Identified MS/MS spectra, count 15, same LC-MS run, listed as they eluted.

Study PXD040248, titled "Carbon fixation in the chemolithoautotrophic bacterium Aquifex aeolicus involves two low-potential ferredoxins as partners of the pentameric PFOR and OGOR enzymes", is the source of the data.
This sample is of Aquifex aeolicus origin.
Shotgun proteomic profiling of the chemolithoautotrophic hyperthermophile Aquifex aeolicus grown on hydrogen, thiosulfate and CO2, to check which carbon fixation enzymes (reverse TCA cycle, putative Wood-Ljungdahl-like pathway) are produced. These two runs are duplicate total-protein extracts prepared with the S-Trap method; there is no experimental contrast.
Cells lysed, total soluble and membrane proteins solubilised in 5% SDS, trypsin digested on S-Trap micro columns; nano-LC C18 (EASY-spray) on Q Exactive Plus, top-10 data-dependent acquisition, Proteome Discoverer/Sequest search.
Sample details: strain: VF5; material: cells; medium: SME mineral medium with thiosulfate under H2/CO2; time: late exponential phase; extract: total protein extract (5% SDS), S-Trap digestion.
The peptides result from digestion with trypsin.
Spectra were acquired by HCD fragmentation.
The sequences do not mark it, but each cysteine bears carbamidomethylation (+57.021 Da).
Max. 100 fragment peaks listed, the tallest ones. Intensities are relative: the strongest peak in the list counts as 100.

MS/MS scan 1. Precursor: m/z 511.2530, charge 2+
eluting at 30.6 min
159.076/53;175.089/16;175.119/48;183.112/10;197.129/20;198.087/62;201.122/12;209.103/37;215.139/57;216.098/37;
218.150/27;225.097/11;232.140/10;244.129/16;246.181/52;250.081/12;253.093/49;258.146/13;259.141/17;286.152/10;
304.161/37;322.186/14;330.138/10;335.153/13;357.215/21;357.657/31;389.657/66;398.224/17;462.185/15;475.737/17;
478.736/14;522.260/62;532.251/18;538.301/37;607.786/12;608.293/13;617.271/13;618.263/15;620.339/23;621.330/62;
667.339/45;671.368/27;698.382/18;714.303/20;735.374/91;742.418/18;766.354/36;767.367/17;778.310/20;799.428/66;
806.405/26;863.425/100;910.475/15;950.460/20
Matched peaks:
m/z 863.43: y8
m/z 735.37: y6
m/z 799.43: y8-CH4SO
m/z 198.09: b3-H2O
m/z 522.26: y4
m/z 621.33: y5
m/z 159.08: b2
m/z 246.18: y2
m/z 216.10: b3
m/z 671.37: y6-CH4SO
m/z 806.41: y7
m/z 357.22: y3-H2O
m/z 950.46: y9
m/z 475.74: y9^2
m/z 330.14: SGAN internal
Peptide candidates:
1. ASGANVM(ox)EVK, 99%
Elemental formula: C41H72N12O16S

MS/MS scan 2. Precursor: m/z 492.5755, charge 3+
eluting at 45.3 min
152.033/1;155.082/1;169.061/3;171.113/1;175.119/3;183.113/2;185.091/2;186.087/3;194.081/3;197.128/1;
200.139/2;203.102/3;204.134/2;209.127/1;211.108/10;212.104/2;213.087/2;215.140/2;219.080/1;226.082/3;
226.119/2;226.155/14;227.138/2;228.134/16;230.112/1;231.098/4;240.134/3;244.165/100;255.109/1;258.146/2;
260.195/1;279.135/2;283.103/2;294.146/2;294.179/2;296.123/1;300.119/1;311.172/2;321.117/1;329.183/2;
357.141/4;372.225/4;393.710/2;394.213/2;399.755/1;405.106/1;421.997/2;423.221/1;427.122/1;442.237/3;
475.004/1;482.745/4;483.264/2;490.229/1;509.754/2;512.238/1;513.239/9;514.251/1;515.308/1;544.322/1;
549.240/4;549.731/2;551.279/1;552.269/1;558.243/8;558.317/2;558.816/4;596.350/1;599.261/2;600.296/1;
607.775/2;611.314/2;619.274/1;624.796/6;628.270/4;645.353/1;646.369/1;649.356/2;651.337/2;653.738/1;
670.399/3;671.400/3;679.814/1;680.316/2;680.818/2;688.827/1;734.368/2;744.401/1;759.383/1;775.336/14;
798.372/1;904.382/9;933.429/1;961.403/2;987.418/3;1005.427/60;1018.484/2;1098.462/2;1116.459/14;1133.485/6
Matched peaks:
m/z 244.17: y2
m/z 228.13: b2
m/z 226.16: y2-H2O
m/z 211.11: b2-NH3
m/z 624.80: y11^2
m/z 357.14: PGSD internal
m/z 200.14: a2
m/z 1018.48: y9
m/z 311.17: b3-H2O
m/z 227.14: y2-NH3
m/z 329.18: b3
m/z 680.82: y12-NH3^2 iso1
m/z 680.32: y12-NH3^2
m/z 607.78: b11-H2O^2
m/z 509.75: y9^2
m/z 679.81: y12-H2O^2
m/z 600.30: y6
m/z 688.83: y12^2
m/z 300.12: SDP internal
Peptide candidates:
1. VQTEFDRPGSDPK, 99%
Elemental formula: C63H98N18O23

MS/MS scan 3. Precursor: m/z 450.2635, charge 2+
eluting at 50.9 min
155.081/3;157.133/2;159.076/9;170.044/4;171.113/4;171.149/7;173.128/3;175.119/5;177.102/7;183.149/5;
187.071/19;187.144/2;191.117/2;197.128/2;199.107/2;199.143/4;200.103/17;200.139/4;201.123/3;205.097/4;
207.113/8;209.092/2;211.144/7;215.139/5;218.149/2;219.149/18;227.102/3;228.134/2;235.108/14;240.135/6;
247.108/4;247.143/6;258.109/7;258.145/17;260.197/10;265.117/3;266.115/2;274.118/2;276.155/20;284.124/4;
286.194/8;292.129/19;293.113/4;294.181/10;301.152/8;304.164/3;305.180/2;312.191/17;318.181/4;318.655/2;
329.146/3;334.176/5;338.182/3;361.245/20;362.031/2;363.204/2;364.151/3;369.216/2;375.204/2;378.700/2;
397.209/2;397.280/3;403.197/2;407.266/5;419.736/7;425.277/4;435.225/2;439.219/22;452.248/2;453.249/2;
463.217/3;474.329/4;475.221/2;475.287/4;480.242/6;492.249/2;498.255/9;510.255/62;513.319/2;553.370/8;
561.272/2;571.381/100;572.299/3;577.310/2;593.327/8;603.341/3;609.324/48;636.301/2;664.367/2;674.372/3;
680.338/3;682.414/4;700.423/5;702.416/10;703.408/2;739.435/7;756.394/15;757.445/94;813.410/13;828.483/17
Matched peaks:
m/z 571.38: y5
m/z 757.45: y7
m/z 361.25: y3
m/z 200.10: b3
m/z 828.48: y8
m/z 312.19: PLT internal
m/z 294.18: PLT-H2O internal
m/z 260.20: y2
m/z 286.19: y5^2
m/z 301.15: a4
m/z 553.37: y5-H2O
m/z 739.44: y7-H2O
m/z 258.11: AGE internal
m/z 700.42: y6
m/z 682.41: y6-H2O
m/z 425.28: PLTI internal
m/z 284.12: GEP internal
m/z 474.33: y4
m/z 329.15: b4
m/z 266.12: GEP-H2O internal
m/z 397.21: GEPL internal
Peptide candidates:
1. AAGEPLTIK, 99%
Elemental formula: C40H70N10O13

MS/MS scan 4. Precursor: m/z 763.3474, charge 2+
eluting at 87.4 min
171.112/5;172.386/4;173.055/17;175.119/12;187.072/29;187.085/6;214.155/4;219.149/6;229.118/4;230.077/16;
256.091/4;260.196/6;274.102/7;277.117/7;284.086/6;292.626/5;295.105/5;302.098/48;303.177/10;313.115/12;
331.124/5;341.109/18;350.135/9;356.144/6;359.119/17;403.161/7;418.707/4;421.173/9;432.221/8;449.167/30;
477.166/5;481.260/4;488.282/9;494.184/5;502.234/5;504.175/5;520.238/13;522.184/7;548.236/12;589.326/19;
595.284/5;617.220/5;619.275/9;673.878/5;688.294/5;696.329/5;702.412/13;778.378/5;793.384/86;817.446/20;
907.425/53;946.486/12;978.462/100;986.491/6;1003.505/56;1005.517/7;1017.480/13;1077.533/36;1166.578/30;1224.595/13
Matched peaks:
m/z 1003.51: y9
m/z 302.10: DGE internal
m/z 1166.58: y10
m/z 817.45: y7
m/z 589.33: y5
m/z 341.11: b4-H2O
m/z 173.06: b2
m/z 359.12: b4
m/z 230.08: b3
m/z 702.41: y6
m/z 946.49: y8
m/z 350.14: GEY internal
m/z 488.28: y4
m/z 522.18: b5
m/z 284.09: DGE-H2O internal
m/z 260.20: y2
m/z 986.49: y9-NH3
m/z 494.18: a5
m/z 331.12: a4
m/z 504.18: b5-H2O
Peptide candidates:
1. GDGEYGEDITNNLK via the M+1 peak, 99%
Elemental formula: C63H97N17O27

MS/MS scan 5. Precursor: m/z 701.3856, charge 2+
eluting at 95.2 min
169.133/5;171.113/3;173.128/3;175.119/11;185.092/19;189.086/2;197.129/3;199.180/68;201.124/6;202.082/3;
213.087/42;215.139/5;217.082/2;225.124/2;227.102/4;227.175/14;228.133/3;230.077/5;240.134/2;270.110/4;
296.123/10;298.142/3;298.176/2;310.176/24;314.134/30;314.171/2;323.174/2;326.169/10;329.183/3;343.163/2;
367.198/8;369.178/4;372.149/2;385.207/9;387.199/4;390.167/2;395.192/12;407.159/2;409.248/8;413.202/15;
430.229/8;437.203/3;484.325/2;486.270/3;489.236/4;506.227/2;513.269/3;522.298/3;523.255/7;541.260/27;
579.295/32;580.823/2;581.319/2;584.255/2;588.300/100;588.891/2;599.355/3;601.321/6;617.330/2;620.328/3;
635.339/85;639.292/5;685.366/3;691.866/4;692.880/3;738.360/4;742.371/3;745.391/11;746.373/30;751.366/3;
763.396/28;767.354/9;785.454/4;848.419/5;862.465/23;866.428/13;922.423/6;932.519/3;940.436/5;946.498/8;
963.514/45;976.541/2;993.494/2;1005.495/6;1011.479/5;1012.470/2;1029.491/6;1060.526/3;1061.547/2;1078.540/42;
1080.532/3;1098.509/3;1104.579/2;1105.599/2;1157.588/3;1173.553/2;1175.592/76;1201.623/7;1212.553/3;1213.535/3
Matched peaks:
m/z 588.30: y10^2
m/z 635.34: y5
m/z 1175.59: y10
m/z 199.18: a2
m/z 963.51: y8
m/z 213.09: PD internal
m/z 1078.54: y9
m/z 579.30: y10-H2O^2
m/z 746.37: y6-NH3
m/z 314.13: PDT internal
m/z 763.40: y6
m/z 541.26: PDTVQ internal
m/z 310.18: y2
m/z 862.47: y7
m/z 185.09: PD-CO internal
m/z 413.20: PDTV internal
m/z 227.18: b2
m/z 745.39: y6-H2O
m/z 326.17: IPD internal
m/z 296.12: PDT-H2O internal
m/z 409.25: y3
m/z 201.12: TV internal
m/z 489.24: PEVY internal
m/z 227.10: PE internal
m/z 173.13: TV-CO internal
m/z 329.18: TVQ internal
m/z 228.13: VQ internal
m/z 1060.53: y9-H2O
m/z 1157.59: y10-H2O
m/z 617.33: y5-H2O
m/z 217.08: DT internal
m/z 189.09: DT-CO internal
Peptide candidates:
1. LIPDTVQPEVYK, 99%
Elemental formula: C65H104N14O20

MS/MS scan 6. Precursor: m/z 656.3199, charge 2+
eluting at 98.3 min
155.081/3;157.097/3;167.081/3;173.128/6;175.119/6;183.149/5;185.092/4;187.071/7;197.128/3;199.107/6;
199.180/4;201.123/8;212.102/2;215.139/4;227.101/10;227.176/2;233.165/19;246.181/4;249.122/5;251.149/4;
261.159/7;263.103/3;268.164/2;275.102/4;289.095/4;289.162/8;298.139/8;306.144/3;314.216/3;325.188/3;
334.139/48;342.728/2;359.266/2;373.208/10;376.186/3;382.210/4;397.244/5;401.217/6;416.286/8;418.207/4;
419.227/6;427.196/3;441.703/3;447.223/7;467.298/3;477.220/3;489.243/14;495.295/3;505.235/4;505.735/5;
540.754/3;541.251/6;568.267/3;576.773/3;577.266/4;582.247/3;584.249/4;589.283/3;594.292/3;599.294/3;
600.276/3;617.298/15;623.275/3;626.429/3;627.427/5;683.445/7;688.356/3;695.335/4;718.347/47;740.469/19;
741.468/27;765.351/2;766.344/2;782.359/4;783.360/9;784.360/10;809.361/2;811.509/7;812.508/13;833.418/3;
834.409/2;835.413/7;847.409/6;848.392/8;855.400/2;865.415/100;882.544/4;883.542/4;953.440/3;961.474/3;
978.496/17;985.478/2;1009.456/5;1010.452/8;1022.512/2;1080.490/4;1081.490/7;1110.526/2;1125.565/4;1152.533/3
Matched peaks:
m/z 865.42: y7
m/z 334.14: b3
m/z 718.35: y6
m/z 233.17: FI-CO internal
m/z 978.50: y8
m/z 617.30: y5
m/z 489.24: y4
m/z 848.39: y7-NH3
m/z 289.16: y2
m/z 261.16: FI internal
m/z 447.22: b4
m/z 187.07: b2
m/z 175.12: y1
m/z 847.41: y7-H2O
m/z 419.23: a4
m/z 249.12: FT internal
m/z 418.21: y3
m/z 695.34: b6
m/z 1125.57: y9
m/z 376.19: DFI internal
m/z 306.14: a3
m/z 599.29: y5-H2O
m/z 594.29: b5
m/z 600.28: y5-NH3
m/z 263.10: DF internal
m/z 961.47: y8-NH3
Peptide candidates:
1. ADFIFTQAENR, 99%
Elemental formula: C58H86N16O19

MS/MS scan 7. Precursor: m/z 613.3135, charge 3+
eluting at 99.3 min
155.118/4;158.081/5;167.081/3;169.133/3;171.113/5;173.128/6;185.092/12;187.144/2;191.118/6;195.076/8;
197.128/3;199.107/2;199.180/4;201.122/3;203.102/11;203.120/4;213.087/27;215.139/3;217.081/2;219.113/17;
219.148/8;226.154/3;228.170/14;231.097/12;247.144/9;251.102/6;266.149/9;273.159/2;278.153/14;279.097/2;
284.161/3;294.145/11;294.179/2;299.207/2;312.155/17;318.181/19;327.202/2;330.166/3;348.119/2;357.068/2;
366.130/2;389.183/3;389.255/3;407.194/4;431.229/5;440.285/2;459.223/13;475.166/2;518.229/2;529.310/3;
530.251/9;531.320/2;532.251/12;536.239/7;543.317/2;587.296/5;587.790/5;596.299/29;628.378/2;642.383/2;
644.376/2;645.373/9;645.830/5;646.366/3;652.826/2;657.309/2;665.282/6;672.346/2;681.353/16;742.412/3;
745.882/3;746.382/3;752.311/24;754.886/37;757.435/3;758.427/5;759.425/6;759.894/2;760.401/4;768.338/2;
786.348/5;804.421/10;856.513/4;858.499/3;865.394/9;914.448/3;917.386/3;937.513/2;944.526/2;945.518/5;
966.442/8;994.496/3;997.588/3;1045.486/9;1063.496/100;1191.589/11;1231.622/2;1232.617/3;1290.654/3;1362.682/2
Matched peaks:
m/z 1063.50: y9
m/z 754.89: y13^2
m/z 596.30: y10^2
m/z 213.09: b2-H2O
m/z 752.31: y6
m/z 318.18: VFA internal
m/z 219.11: FA internal
m/z 312.16: b3-H2O
m/z 681.35: y12^2
m/z 228.17: VK internal
m/z 278.15: y2
m/z 459.22: b4-H2O
m/z 231.10: b2
m/z 532.25: y9^2
m/z 203.10: a2
m/z 1191.59: y10
m/z 804.42: y14^2
m/z 1045.49: y9-H2O
m/z 247.14: VF internal
m/z 865.39: y7
m/z 966.44: y8
m/z 219.15: VF-CO internal
m/z 536.24: y4
m/z 173.13: TV-CO internal
m/z 191.12: FA-CO internal
m/z 665.28: y5
m/z 587.30: y10-H2O^2
m/z 171.11: AV internal
m/z 645.83: y11^2
m/z 587.79: y10-NH3^2
m/z 407.19: y3
m/z 389.18: y3-H2O
m/z 1290.65: y11
m/z 215.14: TL internal
m/z 201.12: TV internal
m/z 226.15: KP internal
m/z 197.13: TL-H2O internal
m/z 746.38: y13-H2O^2 iso1
m/z 330.17: b3
m/z 745.88: y13-H2O^2
m/z 199.11: PT internal
m/z 299.21: AVK internal
m/z 657.31: PTLSEE internal
m/z 518.23: y4-H2O
m/z 672.35: y12-H2O^2
m/z 475.17: SEEE internal
m/z 217.08: SE internal
m/z 440.29: KPTL internal
m/z 187.14: TL-CO internal
m/z 327.20: KPT internal
Peptide candidates:
1. ETVFAVKPTLSEEEMK, 99%
Elemental formula: C81H132N18O28S

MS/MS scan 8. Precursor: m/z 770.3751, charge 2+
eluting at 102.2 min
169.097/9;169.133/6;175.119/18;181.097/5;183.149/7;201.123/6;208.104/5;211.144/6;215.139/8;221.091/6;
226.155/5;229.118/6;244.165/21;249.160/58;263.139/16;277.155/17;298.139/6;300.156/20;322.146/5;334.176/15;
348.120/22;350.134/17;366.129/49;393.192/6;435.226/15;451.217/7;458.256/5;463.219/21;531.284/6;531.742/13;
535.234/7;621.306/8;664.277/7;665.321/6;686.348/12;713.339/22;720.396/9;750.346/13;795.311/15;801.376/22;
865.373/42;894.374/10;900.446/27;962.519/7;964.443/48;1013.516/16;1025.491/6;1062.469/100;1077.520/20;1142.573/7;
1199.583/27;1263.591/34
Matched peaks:
m/z 249.16: a2
m/z 964.44: y8
m/z 865.37: y7
m/z 1263.59: y11
m/z 900.45: y8-CH4SO
m/z 801.38: y7-CH4SO
m/z 463.22: b4
m/z 1077.52: y9
m/z 300.16: GEI internal
m/z 175.12: y1
m/z 277.16: b2
m/z 350.13: YGE internal
m/z 435.23: a4
m/z 334.18: b3
m/z 750.35: y6
m/z 686.35: y6-CH4SO
m/z 621.31: y5
m/z 1142.57: y10-CH4SO
m/z 393.19: y3
Peptide candidates:
1. LYGEIVDEEVAM(ox)R, 99%
Elemental formula: C66H106N16O24S

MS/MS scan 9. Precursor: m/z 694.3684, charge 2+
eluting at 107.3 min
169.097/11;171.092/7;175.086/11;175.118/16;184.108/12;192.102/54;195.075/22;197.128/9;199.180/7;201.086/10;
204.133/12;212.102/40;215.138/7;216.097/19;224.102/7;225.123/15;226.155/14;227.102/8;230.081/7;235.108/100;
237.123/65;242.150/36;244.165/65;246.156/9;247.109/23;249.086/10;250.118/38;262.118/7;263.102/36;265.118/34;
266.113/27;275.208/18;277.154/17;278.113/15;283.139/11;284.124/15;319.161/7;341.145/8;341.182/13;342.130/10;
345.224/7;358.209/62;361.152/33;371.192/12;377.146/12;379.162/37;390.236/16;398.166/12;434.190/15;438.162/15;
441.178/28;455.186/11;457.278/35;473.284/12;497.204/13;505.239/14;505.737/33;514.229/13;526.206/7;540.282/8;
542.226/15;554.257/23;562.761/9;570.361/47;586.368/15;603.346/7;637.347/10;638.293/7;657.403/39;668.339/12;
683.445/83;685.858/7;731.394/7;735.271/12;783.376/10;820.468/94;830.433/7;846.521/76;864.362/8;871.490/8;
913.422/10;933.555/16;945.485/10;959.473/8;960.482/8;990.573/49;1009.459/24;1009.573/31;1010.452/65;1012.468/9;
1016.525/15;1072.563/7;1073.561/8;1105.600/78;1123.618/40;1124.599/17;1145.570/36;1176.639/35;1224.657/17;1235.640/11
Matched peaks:
m/z 820.47: y7
m/z 1105.60: y10
m/z 990.57: y9
m/z 212.10: b2
m/z 657.40: y6
m/z 1176.64: y11
m/z 266.11: b3-NH3
m/z 195.08: b2-NH3
m/z 933.56: y8
m/z 175.12: y1
m/z 438.16: b5-NH3
m/z 586.37: y5
m/z 284.12: PAD internal
m/z 184.11: a2
m/z 398.17: b4
m/z 473.28: y4
m/z 283.14: b3
m/z 455.19: b5
m/z 637.35: y12^2
m/z 246.16: y2
m/z 341.15: PADG internal
m/z 345.22: y3
m/z 685.86: parent-NH3^2
Peptide candidates:
1. NPADGIYALQVAR, 99%
Elemental formula: C61H98N18O19

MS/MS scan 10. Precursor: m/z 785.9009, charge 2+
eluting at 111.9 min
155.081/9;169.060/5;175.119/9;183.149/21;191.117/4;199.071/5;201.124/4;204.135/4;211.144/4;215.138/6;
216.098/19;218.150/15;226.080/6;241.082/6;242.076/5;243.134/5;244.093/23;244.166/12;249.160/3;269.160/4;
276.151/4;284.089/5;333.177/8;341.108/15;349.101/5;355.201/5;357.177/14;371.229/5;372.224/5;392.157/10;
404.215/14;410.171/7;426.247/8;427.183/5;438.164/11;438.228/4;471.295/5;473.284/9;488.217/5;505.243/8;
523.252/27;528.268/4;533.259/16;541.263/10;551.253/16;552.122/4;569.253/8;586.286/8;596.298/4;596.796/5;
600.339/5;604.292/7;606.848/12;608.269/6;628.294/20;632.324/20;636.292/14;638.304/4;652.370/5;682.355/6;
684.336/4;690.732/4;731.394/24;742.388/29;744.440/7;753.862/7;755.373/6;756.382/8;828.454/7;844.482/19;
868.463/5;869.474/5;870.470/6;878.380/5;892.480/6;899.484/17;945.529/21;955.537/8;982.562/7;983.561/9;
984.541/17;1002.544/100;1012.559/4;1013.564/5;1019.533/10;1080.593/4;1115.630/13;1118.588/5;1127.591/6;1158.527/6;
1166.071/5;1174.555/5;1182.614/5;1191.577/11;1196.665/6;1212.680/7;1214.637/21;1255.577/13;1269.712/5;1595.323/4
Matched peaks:
m/z 1002.54: y10
m/z 731.39: y7
m/z 945.53: y9
m/z 632.32: y6
m/z 844.48: y8
m/z 984.54: y10-H2O
m/z 533.26: y5
m/z 551.25: b6-H2O
m/z 341.11: b4-H2O
m/z 218.15: y2
m/z 404.22: y4
m/z 1115.63: y11
m/z 606.85: y12^2
m/z 438.16: b5-H2O
m/z 541.26: a6
m/z 333.18: y3
m/z 569.25: b6
m/z 1212.68: y12
m/z 608.27: b7-H2O
m/z 169.06: b2-H2O
m/z 284.09: b3-H2O
m/z 371.23: GTIV internal
m/z 1269.71: y13
m/z 201.12: y2-NH3
Peptide candidates:
1. EGDGPIGTIVVEADAK, 99%
Elemental formula: C67H111N17O26

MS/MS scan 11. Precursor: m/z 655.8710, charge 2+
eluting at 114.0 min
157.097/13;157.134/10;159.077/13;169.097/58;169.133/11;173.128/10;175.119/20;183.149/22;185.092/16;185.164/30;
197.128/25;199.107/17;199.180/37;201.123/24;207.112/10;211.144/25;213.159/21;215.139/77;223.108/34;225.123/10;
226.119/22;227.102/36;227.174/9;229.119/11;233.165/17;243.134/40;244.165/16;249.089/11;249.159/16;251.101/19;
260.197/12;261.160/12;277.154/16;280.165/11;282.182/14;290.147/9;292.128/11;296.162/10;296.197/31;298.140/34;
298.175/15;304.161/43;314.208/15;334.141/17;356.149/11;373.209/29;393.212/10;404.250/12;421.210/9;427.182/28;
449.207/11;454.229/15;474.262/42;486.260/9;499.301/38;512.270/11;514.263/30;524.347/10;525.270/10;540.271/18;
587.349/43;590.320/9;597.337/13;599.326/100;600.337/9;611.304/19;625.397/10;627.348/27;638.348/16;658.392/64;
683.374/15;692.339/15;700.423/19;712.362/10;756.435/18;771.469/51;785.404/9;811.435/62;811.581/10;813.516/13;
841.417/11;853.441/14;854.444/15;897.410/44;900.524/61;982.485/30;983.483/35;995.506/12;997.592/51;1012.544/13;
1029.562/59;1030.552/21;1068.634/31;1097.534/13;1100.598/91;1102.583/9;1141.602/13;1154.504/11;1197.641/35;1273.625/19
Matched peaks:
m/z 599.33: y11^2
m/z 1100.60: y10
m/z 658.39: y6
m/z 900.52: y8
m/z 1029.56: y9
m/z 771.47: y7
m/z 587.35: y5
m/z 474.26: y4
m/z 1197.64: y11
m/z 298.14: PAE internal
m/z 427.18: PAEE internal
m/z 211.14: b2
m/z 183.15: a2
m/z 175.12: y1
m/z 611.30: PAEELA internal
m/z 540.27: b5
m/z 282.18: b3
m/z 1012.54: y9-NH3
m/z 512.27: a5
m/z 393.21: b4-H2O
m/z 590.32: y11-H2O^2
Peptide candidates:
1. IPAEELAIEVAR, 99%
Elemental formula: C58H99N15O19

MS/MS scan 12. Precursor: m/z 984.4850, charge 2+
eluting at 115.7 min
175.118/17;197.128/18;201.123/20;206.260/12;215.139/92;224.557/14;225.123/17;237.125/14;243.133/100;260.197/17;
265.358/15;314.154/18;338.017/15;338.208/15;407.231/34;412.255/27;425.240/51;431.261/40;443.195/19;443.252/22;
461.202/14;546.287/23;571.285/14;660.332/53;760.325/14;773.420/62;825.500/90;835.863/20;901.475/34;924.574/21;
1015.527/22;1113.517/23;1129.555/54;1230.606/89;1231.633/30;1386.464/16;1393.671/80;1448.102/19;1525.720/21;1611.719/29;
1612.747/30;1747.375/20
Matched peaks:
m/z 243.13: b2
m/z 215.14: a2
m/z 1230.61: y11
m/z 1393.67: y12
m/z 773.42: y7
m/z 1129.56: y10
m/z 660.33: y6
m/z 425.24: b4-H2O
m/z 431.26: y4
m/z 901.48: y8
m/z 546.29: y5
m/z 1015.53: y9
m/z 443.25: b4
m/z 201.12: LS internal
m/z 260.20: y2
m/z 225.12: b2-H2O
m/z 338.21: b3-H2O
Peptide candidates:
1. EILSMYTNNQINDGNLK via the M+1 peak, 99%
Elemental formula: C83H135N23O30S

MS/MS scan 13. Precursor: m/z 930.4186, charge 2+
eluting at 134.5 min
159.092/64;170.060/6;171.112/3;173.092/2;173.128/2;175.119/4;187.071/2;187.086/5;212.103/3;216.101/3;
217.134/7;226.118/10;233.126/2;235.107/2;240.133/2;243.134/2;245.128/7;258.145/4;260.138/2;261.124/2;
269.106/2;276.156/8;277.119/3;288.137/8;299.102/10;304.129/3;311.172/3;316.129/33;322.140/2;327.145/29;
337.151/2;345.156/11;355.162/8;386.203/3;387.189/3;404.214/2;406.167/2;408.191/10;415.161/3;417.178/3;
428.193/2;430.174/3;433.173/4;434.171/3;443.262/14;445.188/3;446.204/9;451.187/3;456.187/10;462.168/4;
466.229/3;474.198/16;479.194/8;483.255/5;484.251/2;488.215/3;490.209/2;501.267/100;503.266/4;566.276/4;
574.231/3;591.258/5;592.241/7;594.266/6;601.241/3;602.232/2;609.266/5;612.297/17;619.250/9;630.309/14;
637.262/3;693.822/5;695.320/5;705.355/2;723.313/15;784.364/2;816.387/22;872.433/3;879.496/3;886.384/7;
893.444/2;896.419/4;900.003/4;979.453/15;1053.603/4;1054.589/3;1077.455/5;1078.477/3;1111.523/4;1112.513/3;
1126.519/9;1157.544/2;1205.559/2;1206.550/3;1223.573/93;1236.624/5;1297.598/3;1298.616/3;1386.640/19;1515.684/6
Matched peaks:
m/z 501.27: y4
m/z 1223.57: y9
m/z 159.09: W immonium
m/z 316.13: WE internal
m/z 327.15: b3-H2O
m/z 816.39: y6
m/z 1386.64: y10
m/z 612.30: y9^2
m/z 474.20: b4
m/z 979.45: y7
m/z 723.31: PFYWE internal
m/z 630.31: y5
m/z 345.16: b3
m/z 408.19: YPF internal
m/z 226.12: PQ internal
m/z 456.19: b4-H2O
m/z 619.25: b5-H2O
m/z 1126.52: y8
m/z 446.20: a4
m/z 276.16: y2
m/z 479.19: WEY internal
m/z 288.14: TW internal
m/z 355.16: EPQ internal
m/z 245.13: PF internal
m/z 217.13: PF-CO internal
m/z 1515.68: y11
m/z 483.26: y4-H2O
m/z 609.27: a5
m/z 693.82: y10^2
m/z 258.15: y2-H2O
m/z 1206.55: y9-NH3
m/z 387.19: y3-NH3
m/z 637.26: b5
m/z 386.20: y3-H2O
m/z 417.18: TWE internal
m/z 261.12: YP internal
m/z 404.21: y3
m/z 337.15: EPQ-H2O internal
m/z 1205.56: y9-H2O
m/z 260.14: TW-CO internal
Peptide candidates:
1. GTWEYPFYWEPQEK, 99%
Elemental formula: C91H114N18O25

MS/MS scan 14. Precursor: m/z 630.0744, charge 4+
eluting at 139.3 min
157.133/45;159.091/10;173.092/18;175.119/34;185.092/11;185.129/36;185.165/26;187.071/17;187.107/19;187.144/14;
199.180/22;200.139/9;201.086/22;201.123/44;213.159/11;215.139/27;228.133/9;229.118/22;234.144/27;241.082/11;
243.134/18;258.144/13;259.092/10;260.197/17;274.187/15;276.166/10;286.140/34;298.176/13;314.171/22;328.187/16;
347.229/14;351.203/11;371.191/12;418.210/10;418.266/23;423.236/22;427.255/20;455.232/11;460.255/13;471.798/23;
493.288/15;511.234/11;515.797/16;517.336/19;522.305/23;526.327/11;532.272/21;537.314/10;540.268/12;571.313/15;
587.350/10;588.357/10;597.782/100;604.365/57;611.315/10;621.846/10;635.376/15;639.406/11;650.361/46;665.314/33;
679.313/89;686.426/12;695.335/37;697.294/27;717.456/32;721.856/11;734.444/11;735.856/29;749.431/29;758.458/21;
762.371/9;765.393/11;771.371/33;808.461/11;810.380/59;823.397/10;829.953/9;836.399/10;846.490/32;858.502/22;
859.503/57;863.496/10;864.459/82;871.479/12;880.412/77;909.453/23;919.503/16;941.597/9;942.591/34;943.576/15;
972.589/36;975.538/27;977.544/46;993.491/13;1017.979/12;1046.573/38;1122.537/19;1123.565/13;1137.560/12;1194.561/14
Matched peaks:
m/z 597.78: b11^2
m/z 679.31: b12^2
m/z 604.37: y6
m/z 201.12: y4-NH3^2
m/z 1046.57: y10
m/z 771.37: b14^2
m/z 846.49: y8
m/z 717.46: y7
m/z 735.86: b13^2
m/z 975.54: y9
m/z 234.14: y2
m/z 418.27: y4
m/z 314.17: LAE internal
m/z 517.34: y5
m/z 919.50: b9
m/z 493.29: b5
m/z 347.23: y3
m/z 1194.56: b11
m/z 258.14: SVA internal
m/z 460.26: b9^2
m/z 540.27: b10^2
m/z 762.37: b14-H2O^2
m/z 228.13: GIG internal
Peptide candidates:
1. KGIGHPDTICDYLAEELSVALSK via the M+1 peak, 99%
Elemental formula: C110H178N28O37S

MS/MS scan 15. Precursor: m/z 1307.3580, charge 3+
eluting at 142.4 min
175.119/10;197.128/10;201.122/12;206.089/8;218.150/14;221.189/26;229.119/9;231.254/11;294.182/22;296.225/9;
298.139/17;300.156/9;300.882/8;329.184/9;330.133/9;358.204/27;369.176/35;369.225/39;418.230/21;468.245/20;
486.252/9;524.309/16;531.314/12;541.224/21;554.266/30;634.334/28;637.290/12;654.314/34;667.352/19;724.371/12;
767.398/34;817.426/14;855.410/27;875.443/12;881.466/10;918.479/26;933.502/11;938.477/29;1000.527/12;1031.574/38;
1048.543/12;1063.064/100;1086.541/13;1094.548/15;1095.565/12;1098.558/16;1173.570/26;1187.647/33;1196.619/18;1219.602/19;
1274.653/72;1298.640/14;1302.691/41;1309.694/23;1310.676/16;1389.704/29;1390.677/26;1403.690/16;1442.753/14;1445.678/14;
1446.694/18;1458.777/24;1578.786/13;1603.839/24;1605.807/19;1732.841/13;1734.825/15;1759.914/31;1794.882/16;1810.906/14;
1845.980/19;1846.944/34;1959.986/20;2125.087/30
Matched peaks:
m/z 1063.06: y21^2
m/z 1302.69: y13
m/z 1031.57: y10
m/z 369.18: b4-H2O
m/z 554.27: PPVME internal
m/z 918.48: y9
m/z 1458.78: y15
m/z 294.18: PPV internal
m/z 418.23: y4
m/z 468.25: b5-H2O
m/z 667.35: PPVMEL internal
m/z 524.31: PVIVD internal
m/z 218.15: y2
m/z 531.31: y5
m/z 201.12: y2-NH3
m/z 486.25: b5
m/z 329.18: y3-H2O
m/z 300.16: b3
Peptide candidates:
1. EAVSVPVIVDAGIGSATDIPPVMELGVDGVLTNTALAEAK via the M+1 peak, 90%
Elemental formula: C172H288N42O59S